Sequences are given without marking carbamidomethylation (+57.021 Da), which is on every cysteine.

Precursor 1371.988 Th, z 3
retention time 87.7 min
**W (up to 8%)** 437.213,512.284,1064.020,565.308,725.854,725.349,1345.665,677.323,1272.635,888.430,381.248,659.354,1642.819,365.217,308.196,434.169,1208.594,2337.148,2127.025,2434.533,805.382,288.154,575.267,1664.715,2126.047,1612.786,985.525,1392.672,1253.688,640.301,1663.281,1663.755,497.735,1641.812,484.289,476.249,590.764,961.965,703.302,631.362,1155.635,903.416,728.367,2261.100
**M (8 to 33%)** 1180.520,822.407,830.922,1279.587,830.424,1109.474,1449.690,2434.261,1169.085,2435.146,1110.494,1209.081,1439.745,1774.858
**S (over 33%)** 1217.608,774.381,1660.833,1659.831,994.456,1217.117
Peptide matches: {"TSVATNM[Oxidation]AFEDELGAQPPLGFFDPLGLVADGDQEKFDR": "90%"}
Modifications: oxidation on M7 | Chemical formula: C182H273N45O62S | Calculated monoisotopic mass: 4112.9313 Da | Backbone bonds with an ion: 13 of 37 | Neutral mass: 4112.942 Da | Residues whose order the peaks leave open: T1-V3, A4-Q16, P17-F22, P24-L25, G31-D32, Q33-E34, F36-R38
Identified fragments: b3 288.154 | internal PPL 308.196 | internal PPLG 365.217 | internal PLGL 381.248 | internal ATNM[Oxidation] 434.169 | y3 437.213 | y8^2 497.735 | internal PPLGF 512.284 | y4 565.308 | y10^2 590.764 | y11^2 640.301 | internal PPLGFF 659.354 | y5-17 677.323 | b7-18 703.302 | y13^2 725.349 | y13^2 isotope 725.854 | y6-17 805.382 | y6 822.407 | y15^2 830.424 | y15^2 isotope 830.922 | y8 994.456 | y9 1109.474 | y10 1180.520 | y22-17^2 1208.594 | y22^2 1217.117 | y23-17^2 1272.635 | y11 1279.587 | y12 1392.672 | y13 1449.690 | y15-18 1641.812 | y15-17 1642.819 | y15 1659.831 | y15 isotope 1660.833 | b16-17 1664.715 | y16 1774.858

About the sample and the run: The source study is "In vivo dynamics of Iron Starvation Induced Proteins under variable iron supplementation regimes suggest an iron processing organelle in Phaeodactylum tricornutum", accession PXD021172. The specimen is from Phaeodactylum tricornutum. Recorded for this sample: material: cells. Peptides were generated by digestion with trypsin. Instrument of acquisition: Q Exactive Plus.